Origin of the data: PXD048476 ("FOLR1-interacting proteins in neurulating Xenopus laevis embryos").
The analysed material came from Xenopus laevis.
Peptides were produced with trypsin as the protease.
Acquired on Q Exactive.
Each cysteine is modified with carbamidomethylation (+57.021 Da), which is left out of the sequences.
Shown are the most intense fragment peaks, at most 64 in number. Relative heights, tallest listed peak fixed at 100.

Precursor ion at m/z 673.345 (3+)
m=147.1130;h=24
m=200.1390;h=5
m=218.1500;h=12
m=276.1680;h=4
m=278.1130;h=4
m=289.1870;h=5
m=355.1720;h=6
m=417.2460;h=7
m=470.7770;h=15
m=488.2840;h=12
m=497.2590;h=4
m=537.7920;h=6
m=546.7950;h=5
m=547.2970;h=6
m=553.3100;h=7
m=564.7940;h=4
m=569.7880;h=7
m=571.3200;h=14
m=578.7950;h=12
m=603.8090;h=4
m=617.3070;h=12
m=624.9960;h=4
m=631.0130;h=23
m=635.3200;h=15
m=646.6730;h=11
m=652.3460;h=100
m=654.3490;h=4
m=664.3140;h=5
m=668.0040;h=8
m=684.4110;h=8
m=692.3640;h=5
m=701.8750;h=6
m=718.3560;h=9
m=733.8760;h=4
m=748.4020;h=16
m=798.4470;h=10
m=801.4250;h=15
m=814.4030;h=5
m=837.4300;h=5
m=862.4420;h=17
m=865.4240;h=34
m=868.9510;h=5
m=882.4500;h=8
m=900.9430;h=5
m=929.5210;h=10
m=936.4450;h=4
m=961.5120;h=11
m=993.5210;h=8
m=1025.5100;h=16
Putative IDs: {"VM[+15.9949]RVDTFKYNLM[+15.9949]AGAAAK": "99%"}
Modified residues: oxidation on M2 and oxidation on M12 | Chemical formula: C88H144N24O26S2 | Intensity explained: 55% | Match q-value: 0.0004
Annotated peaks:
147.1130	y1
218.1500	y2
289.1870	y3
417.2460	y5
488.2840	y6
635.3200	y7
748.4020	y8
862.4420	y9
1025.5100	y10
617.3070	b5
718.3560	b6
865.4240	b7
993.5210	b8
497.2590	b8++
578.7950	b9++
692.3640	b11++
900.9430	b16++
200.1390	y2-H2O
571.3200	y7-CH4SO
798.4470	y9-CH4SO
961.5120	y10-CH4SO
553.3100	b5-CH4SO
801.4250	b7-CH4SO
929.5210	b8-CH4SO
569.7880	b9-H2O++
837.4300	a7
278.1130	internal YN